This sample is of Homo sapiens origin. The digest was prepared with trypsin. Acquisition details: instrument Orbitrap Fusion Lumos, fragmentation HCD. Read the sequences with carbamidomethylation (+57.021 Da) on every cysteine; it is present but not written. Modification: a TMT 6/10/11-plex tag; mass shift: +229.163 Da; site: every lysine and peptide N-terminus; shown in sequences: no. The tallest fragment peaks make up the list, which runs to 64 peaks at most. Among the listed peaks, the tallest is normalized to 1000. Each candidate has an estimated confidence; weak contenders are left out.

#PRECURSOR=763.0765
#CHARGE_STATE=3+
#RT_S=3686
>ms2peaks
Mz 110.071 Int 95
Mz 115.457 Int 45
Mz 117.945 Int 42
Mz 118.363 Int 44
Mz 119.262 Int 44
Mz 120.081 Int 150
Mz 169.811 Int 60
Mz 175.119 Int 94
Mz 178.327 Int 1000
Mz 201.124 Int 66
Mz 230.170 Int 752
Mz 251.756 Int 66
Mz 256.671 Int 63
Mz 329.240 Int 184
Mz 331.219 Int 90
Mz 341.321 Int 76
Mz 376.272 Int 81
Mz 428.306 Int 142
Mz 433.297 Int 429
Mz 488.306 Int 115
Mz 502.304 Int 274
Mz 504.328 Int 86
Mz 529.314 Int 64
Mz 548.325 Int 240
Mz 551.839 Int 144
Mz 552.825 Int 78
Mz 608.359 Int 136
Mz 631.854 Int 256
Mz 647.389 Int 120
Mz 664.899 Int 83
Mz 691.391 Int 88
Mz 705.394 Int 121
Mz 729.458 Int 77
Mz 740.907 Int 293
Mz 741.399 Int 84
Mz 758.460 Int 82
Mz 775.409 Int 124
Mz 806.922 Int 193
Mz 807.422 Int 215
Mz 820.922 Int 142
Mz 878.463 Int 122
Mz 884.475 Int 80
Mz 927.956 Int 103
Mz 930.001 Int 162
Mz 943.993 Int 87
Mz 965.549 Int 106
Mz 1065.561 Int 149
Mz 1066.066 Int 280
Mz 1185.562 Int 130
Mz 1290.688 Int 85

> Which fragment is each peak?
376.272 -> y1 +K | 433.297 -> y2 +G | 548.325 -> y3 +D | 647.389 -> y4 +V | 807.422 -> y5 +C | 878.463 -> y6 +A | 1185.562 -> y8 +CF | 331.219 -> b1 +T | 502.304 -> b4(2+) +WKE | 551.839 -> b5(2+) +V | 631.854 -> b6(2+) +C | 705.394 -> b7(2+) +F | 740.907 -> b8(2+) +A | 820.922 -> b9(2+) +C | 120.081 -> Imm-F | 230.170 -> cleaved tag

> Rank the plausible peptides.
TWKEVCFACVDGK (99%)

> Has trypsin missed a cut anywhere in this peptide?
The peptide has 1, after K3.